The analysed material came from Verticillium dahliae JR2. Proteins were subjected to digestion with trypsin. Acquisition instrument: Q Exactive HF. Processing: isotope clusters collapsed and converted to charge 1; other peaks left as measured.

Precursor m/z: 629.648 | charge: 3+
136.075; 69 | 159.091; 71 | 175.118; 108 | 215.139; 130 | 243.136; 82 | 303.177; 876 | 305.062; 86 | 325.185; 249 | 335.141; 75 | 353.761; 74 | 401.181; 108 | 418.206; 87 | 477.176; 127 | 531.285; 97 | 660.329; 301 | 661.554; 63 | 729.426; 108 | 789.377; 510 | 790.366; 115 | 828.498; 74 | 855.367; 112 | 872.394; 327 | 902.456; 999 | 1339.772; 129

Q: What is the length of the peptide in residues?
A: A total of 16 residues.

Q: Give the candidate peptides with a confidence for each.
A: M(+15.99)NSQPLNAILEELDQR, probability 99%

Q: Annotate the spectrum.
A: 175.118 y1; 215.139 int(LE-CO); 243.136 int(LE); 303.177 y2; 325.185 int(PLN); 401.181 y3-NH3; 418.206 y3; 477.176 b4; 531.285 y4; 660.329 y5; 789.377 y6; 855.367 b8-NH3; 872.394 b8; 902.456 y7

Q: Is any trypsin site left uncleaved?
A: None were missed.

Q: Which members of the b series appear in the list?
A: b4 and b8.

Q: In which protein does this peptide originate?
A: Uncharacterized protein (BJF96_g1750, A0AA44WNY9), residues 77 to 92.

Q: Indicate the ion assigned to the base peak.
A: The ion y7 gives the peak at m/z 902.456; it corresponds to the last 7 residues (LEELDQR), charge 1+.